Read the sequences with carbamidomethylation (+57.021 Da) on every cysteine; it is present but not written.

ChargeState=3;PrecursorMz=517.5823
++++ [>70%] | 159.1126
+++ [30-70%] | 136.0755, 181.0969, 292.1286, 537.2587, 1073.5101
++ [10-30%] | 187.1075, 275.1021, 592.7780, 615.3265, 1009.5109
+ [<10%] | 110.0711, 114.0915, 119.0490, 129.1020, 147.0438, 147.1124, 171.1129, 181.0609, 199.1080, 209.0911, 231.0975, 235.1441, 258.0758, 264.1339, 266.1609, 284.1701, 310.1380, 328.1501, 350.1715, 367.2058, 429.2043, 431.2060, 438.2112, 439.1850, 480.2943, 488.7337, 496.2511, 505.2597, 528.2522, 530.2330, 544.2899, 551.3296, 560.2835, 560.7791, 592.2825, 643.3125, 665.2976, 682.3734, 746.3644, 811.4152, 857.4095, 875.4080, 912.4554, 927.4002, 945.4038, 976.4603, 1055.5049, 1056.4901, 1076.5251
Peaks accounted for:
y1 +K	147.11
y2 +H	284.17
y3 +M[+15.9949]	431.21
y4 +L	544.29
y5 +A	615.33
y6 +M	746.36
y7 +E	875.41
y7^2+	438.21
y8 +T	976.46
y8^2+	488.73
y9 +P	1073.51
y9^2+	537.26
b2 +SV	187.11
b3 +Y	350.17
y1-H2O	129.10
y2-H2O	266.16
y3-CH4SO	367.21
y4-CH4SO	480.29
y4-NH3^2+	264.13
y5-CH4SO	551.33
y6-CH4SO	682.37
y7-CH4SO	811.42
y7-H2O^2+	429.20
y8-CH4SO	912.46
y9-CH4SO	1009.51
y9-H2O	1055.50
y9-NH3	1056.49
y9-CH4SO^2+	505.26
y9-H2O^2+	528.25
y10-H2O^2+	592.28
y10-NH3^2+	592.78
a2	159.11
precursor-CH4SO^3+	496.25
int. PT-CO	171.11
int. PT-H2O	181.10
int. PT	199.11
int. TE	231.10
int. YQ	292.13
int. PTE-H2O	310.14
int. PTE	328.15
int. PTEMAL	643.31
immonium H	110.07
immonium Y	136.08
First choice: SVYQPTEMALM[+15.9949]HK - 99%
Modified residues: oxidation on M11 | Calculated mass: 1549.7269 Da | Precursor mass error: -1.2 ppm | From protein: G-protein coupled receptor family C group 5 member C (GPRC5C, Q9NQ84) | Organism: Homo sapiens | Observed mass: 1549.725 Da | Order taken from the database: S1-V2

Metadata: Organism(s): Homo sapiens. The peptide ions were fragmented by HCD.